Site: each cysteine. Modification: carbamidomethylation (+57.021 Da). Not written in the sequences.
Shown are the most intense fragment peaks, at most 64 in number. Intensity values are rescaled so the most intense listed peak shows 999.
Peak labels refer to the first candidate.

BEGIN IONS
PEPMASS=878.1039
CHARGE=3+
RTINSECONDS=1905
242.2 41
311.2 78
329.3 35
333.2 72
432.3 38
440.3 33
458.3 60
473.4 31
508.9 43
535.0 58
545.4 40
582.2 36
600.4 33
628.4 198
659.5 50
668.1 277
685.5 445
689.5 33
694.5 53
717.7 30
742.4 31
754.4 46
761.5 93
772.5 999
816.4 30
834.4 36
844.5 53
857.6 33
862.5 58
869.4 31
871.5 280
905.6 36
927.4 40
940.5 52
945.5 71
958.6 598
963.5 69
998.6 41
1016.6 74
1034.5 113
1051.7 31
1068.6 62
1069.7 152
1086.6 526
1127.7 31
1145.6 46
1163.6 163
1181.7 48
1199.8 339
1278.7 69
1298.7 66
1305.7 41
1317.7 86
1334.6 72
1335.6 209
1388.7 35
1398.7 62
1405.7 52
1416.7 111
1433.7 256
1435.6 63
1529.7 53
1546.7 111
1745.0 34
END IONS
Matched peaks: 333.2 y3, 432.3 y4, 628.4 y6, 685.5 y7, 772.5 y8, 871.5 y9, 958.6 y10, 1086.6 y11, 1199.8 y12, 600.4 y12^2, 1298.7 y13, 329.3 b3, 458.3 b4, 545.4 b5, 761.5 b7, 862.5 b8, 963.5 b9, 1034.5 b10, 1163.6 b11, 1334.6 b13, 668.1 b13^2, 1433.7 b14, 1546.7 b15, 1051.7 b21^2, 754.4 y8-18, 940.5 y10-18, 1068.6 y11-18, 1069.7 y11-17, 1181.7 y12-18, 311.2 b3-18, 440.3 b4-18, 844.5 b8-18, 945.5 b9-18, 1016.6 b10-18, 1145.6 b11-18, 1317.7 b13-17, 1416.7 b14-17, 1529.7 b15-17, 834.4 a8
Assignment: [Acetyl]-SKAESTDTTAENGVIQSVSGPVVSAR - moderate; alternatively SK[Acetyl]AESTDTTAENGVIQSVSGPVVSAR - very weak
Same sequence; the site is what is uncertain.
Precursor neutral mass: 2631.290 Da

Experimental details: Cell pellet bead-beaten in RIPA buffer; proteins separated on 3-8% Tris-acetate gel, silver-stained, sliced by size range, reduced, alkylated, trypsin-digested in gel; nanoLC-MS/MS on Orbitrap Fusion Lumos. Recorded for this sample: run type: fraction series; organism: Candidatus Nanohaloarchaeum antarcticus with Halorubrum lacusprofundi (enrichment co-culture); material: cells (whole cell protein extract); extract: SDS-PAGE gel slice, in-gel trypsin digest; fraction: gel slice 95-175 kDa. Protease used: trypsin. What were the spectra measured on? Orbitrap Fusion Lumos. The fragment scans are low resolution (about ±0.5 m/z).